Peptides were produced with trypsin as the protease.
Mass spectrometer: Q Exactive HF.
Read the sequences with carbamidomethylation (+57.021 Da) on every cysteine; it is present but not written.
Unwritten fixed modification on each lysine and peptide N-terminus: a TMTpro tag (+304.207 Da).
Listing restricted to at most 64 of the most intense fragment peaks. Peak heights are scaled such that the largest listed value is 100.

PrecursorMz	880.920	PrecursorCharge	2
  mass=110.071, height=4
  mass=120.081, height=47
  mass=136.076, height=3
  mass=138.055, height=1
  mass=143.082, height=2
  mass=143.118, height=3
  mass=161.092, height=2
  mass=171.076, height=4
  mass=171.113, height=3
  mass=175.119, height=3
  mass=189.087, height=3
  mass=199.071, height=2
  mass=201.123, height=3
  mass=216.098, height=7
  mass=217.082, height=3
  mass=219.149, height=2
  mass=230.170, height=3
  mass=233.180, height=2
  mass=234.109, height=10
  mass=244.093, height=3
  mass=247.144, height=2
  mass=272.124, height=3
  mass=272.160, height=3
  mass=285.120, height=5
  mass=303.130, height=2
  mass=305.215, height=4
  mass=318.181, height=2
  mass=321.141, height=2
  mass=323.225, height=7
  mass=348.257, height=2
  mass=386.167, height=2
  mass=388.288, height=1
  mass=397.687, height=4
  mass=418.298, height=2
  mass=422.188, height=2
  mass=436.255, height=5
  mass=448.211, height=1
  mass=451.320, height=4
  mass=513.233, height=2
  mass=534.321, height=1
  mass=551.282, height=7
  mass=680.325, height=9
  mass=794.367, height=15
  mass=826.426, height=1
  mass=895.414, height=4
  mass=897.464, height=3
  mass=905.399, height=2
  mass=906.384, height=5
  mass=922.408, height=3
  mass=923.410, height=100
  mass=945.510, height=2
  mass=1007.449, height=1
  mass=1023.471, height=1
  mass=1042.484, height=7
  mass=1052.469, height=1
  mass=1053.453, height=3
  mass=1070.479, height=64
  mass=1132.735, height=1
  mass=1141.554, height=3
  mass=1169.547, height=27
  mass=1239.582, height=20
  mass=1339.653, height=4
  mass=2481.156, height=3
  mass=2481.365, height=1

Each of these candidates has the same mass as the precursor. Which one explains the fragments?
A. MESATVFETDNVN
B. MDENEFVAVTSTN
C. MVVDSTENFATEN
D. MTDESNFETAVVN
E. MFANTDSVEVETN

Pick B, MDENEFVAVTSTN. b and y ions that find a matching peak: 1 for A, 11 for B, 1 for C, 1 for D and 2 for E.

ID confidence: confident
Identified fragments: {"120.081": "F immonium", "143.118": "int VA-28", "161.092": "int TS-28", "171.076": "int TS-18", "171.113": "int VA", "189.087": "int TS", "201.123": "int VT", "216.098": "y2-18", "217.082": "y2-17", "219.149": "int FV-28", "234.109": "y2", "244.093": "int EN", "247.144": "int FV", "272.160": "int AVT", "303.130": "y3-18", "305.215": "cleaved tag", "318.181": "int FVA", "321.141": "y3", "422.188": "y4", "436.255": "b1", "551.282": "b2", "680.325": "b3", "794.367": "b4", "895.414": "a5", "905.399": "b5-18", "906.384": "b5-17", "923.410": "b5", "1042.484": "a6", "1052.469": "b6-18", "1053.453": "b6-17", "1070.479": "b6", "1141.554": "a7", "1169.547": "b7", "1339.653": "b9"}